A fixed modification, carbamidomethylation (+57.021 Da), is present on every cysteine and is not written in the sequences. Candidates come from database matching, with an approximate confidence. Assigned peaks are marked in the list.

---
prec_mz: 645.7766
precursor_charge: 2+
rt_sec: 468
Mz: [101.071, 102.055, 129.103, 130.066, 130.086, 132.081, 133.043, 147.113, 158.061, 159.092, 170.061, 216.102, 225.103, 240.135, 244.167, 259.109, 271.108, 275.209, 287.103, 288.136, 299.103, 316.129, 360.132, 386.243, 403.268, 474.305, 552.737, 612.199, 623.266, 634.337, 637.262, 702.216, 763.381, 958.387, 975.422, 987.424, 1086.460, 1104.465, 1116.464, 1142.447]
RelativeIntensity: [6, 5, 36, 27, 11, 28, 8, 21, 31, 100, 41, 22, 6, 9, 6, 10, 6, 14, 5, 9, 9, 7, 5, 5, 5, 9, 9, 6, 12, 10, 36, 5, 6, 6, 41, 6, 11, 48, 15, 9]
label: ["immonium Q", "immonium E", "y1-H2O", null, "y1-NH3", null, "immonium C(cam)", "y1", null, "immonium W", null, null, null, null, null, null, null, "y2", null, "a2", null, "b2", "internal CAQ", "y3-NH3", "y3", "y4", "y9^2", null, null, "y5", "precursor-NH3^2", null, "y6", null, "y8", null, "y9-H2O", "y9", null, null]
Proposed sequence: WEN[Ammonia-loss]DECAQKK
Confidence in the match: 75%
Measured neutral mass: 1289.539 Da

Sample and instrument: Digestion: trypsin. Spectra from Orbitrap Exploris 480.